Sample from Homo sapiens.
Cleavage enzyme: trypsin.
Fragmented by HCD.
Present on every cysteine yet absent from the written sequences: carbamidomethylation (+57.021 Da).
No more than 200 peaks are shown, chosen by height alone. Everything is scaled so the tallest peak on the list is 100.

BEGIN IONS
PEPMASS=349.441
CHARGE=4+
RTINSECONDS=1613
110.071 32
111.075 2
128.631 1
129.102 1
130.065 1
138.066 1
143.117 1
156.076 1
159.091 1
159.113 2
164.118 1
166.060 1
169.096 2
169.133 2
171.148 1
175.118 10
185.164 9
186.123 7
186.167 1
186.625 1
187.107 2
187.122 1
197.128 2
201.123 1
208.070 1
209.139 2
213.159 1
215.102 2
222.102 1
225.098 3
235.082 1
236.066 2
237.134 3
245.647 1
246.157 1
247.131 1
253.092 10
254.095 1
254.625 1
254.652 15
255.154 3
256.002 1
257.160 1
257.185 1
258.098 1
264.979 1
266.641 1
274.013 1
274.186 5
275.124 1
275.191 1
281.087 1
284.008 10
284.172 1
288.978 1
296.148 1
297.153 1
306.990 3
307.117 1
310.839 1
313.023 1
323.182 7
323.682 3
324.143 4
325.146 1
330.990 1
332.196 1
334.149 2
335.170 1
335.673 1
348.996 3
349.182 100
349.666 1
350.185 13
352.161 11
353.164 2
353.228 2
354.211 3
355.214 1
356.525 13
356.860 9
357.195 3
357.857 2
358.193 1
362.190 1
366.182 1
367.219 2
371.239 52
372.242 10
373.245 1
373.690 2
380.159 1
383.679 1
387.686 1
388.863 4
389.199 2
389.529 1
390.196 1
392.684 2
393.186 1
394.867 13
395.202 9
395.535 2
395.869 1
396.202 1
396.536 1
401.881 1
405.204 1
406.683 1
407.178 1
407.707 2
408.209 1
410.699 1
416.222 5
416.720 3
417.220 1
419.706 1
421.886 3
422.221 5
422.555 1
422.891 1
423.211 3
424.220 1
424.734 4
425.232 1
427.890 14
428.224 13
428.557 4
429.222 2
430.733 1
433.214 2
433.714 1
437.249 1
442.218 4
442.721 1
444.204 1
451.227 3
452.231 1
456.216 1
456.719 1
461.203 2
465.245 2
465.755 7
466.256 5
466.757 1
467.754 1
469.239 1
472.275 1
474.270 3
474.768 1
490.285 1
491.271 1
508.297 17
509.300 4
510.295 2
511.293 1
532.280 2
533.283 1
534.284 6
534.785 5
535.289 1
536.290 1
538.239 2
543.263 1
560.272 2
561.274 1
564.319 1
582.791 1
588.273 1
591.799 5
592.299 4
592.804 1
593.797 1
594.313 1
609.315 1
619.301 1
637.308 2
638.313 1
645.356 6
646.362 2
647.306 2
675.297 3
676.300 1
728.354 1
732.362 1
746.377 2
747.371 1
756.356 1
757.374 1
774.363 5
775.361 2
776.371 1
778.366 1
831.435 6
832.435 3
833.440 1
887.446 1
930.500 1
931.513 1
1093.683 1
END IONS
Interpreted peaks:
| m/z | ion |
|---|---|
| 175.118 | y1 |
| 274.186 | y2 |
| 371.239 | y3 |
| 186.123 | y3^2 |
| 508.297 | y4 |
| 254.652 | y4^2 |
| 645.356 | y5 |
| 323.182 | y5^2 |
| 831.435 | y6 |
| 416.222 | y6^2 |
| 930.500 | y7 |
| 465.755 | y7^2 |
| 310.839 | y7^3 |
| 534.284 | y8^2 |
| 356.525 | y8^3 |
| 591.799 | y9^2 |
| 394.867 | y9^3 |
| 427.890 | y10^3 |
| 213.159 | b2 |
| 465.245 | b4 |
| 887.446 | b7 |
| 257.160 | y2-17 |
| 353.228 | y3-18 |
| 354.211 | y3-17 |
| 490.285 | y4-18 |
| 491.271 | y4-17 |
| 407.707 | y6-17^2 |
| 582.791 | y9-18^2 |
| 185.164 | a2 |
| 437.249 | a4 |
| 169.133 | PV-28 internal |
| 187.107 | VD-28 internal |
| 197.128 | PV internal |
| 209.139 | HV-28 internal |
| 215.102 | VD internal |
| 225.098 | DH-28 internal |
| 237.134 | HV internal |
| 247.131 | HH-28 internal |
| 253.092 | DH internal |
| 275.124 | HH internal |
| 296.148 | WH-28 internal |
| 324.143 | WH internal |
| 352.161 | VDH internal |
| 423.211 | HVW internal |
| 451.227 | VDHV internal |
| 461.203 | WHH internal |
| 538.239 | DHVW internal |
| 560.272 | HVWH internal |
| 110.071 | immonium H |
| 159.091 | immonium W |
| 111.075 | immonium H iso1 |
| 186.167 | a2 iso1 |
| 186.625 | y3^2 iso1 |
| 254.095 | DH internal iso1 |
| 255.154 | y4^2 iso1 |
| 275.191 | y2 iso1 |
| 297.153 | WH-28 internal iso1 |
| 323.682 | y5^2 iso1 |
| 325.146 | WH internal iso1 |
| 353.164 | VDH internal iso1 |
| 355.214 | y3-17 iso1 |
| 356.860 | y8^3 iso1 |
| 357.195 | y8^3 iso2 |
| 372.242 | y3 iso1 |
| 373.245 | y3 iso2 |
| 395.202 | y9^3 iso1 |
| 395.535 | y9^3 iso2 |
| 395.869 | y9^3 iso3 |
| 408.209 | y6-17^2 iso1 |
| 416.720 | y6^2 iso1 |
| 417.220 | y6^2 iso2 |
| 428.224 | y10^3 iso1 |
| 428.557 | y10^3 iso2 |
| 452.231 | VDHV internal iso1 |
| 466.256 | y7^2 iso1 |
| 466.757 | y7^2 iso2 |
| 509.300 | y4 iso1 |
| 534.785 | y8^2 iso1 |
| 535.289 | y8^2 iso2 |
| 561.274 | HVWH internal iso1 |
| 592.299 | y9^2 iso1 |
| 592.804 | y9^2 iso2 |
| 646.362 | y5 iso1 |
| 832.435 | y6 iso1 |
| 833.440 | y6 iso2 |
Proposed peptides: {"LVDHVWHHPVR": "secure, 99%"}
PTMs: none
Calculated monoisotopic mass: 1393.7367 Da
Matched intensity: 62%
Cleavages seen: 10 of 10
Source protein: Axonemal dynein light chain domain-containing protein 1 (AXDND1, Q5T1B0)
Taxon: Homo sapiens
Neutral mass: 1393.735 Da
Residues the ladder does not order: none